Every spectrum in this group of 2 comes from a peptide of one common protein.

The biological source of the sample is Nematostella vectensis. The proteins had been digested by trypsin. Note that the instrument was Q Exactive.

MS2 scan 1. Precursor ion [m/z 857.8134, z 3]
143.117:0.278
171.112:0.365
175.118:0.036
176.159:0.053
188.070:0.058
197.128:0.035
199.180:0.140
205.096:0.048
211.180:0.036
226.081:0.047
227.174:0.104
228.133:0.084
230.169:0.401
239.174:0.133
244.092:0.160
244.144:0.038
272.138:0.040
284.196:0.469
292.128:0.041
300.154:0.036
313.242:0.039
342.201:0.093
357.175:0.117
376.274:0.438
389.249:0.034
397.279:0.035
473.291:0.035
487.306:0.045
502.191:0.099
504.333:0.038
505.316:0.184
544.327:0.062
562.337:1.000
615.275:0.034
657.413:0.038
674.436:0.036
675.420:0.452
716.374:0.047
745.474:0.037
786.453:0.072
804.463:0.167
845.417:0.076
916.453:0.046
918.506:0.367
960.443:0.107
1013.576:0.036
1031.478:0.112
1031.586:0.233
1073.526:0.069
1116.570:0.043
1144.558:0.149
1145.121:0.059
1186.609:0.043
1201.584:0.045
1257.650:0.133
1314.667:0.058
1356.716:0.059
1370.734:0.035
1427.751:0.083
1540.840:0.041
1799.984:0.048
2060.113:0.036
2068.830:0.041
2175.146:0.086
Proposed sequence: GILLDENEK(tmt)DAIINELGEK(tmt)
Estimated confidence: very high
Interpreted peaks: y_1 = 376.274; y_2 = 505.316; y_3 = 562.337; y_4 = 675.420; y_5 = 804.463; y_6 = 918.506; y_7 = 1031.586; y_14 = 2060.113; y_15 = 2175.146; b_2 = 171.112; b_3 = 284.196; b_4 = 397.279; b_10 = 1356.716; b_11 = 1427.751; b_12 = 1540.840; y_2-H2O = 487.306; y_3-H2O = 544.327; y_4-H2O = 657.413; y_5-H2O = 786.453; y_7-H2O = 1013.576; a_2 = 143.117; IL-CO internal = 199.180; EN-H2O internal = 226.081; IL internal = 227.174; IN internal = 228.133; EN internal = 244.092; DAI internal = 300.154; LLD internal = 342.201; INE internal = 357.175; K(tmt)D internal = 473.291; NEK(tmt)D internal = 716.374; tag ion = 230.169

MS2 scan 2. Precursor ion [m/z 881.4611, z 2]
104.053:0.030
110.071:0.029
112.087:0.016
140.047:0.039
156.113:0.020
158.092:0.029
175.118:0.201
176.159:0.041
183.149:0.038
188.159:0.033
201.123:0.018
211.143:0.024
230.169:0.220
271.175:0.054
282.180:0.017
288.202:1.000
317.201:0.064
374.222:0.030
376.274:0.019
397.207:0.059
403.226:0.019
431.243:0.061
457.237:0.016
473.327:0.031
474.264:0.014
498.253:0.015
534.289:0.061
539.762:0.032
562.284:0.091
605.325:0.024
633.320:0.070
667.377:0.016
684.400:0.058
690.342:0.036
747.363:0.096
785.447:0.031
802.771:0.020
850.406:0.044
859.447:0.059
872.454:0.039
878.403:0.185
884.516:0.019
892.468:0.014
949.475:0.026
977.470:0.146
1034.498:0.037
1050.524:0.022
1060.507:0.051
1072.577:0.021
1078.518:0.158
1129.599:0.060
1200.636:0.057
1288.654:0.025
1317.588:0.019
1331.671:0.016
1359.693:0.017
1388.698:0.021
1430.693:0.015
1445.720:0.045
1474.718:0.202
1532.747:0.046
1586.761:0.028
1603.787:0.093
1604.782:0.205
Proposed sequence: (tmt)-SGGMAGGMVTPIADIR
Estimated confidence: very high
Interpreted peaks: y_1 = 175.118; y_2 = 288.202; y_3 = 403.226; y_4 = 474.264; y_6 = 684.400; y_7 = 785.447; y_8 = 884.516; y_10 = 1072.577; y_11 = 1129.599; y_12 = 1200.636; y_13 = 1331.671; y_14 = 1388.698; y_15 = 1445.720; b_1 = 317.201; b_2 = 374.222; b_3 = 431.243; b_4 = 562.284; b_5 = 633.320; b_6 = 690.342; b_7 = 747.363; b_8 = 878.403; b_9 = 977.470; b_10 = 1078.518; b_12 = 1288.654; b_13 = 1359.693; b_14 = 1474.718; y_1-NH3 = 158.092; y_2-NH3 = 271.175; y_4-NH3 = 457.237; y_6-NH3 = 667.377; b_10-H2O = 1060.507; a_4 = 534.289; a_5 = 605.325; a_8 = 850.406; a_9 = 949.475; a_10 = 1050.524; p-H2O++ = 872.454; PI-CO internal = 183.149; VT internal = 201.123; PI internal = 211.143; PIA internal = 282.180; PIAD internal = 397.207; imm(M) = 104.053; imm(R-NH3) = 112.087; tag ion = 230.169

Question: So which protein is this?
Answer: Class II aldolase/adducin N-terminal domain-containing protein (NEMVEDRAFT_v1g99928, A7S0I1).

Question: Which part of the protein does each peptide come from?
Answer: SGGMAGGMVTPIADIR (59-74), GILLDENEKDAIINELGEK (218-236).

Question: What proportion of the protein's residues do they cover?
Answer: 35 of 328 residues, which is 11%.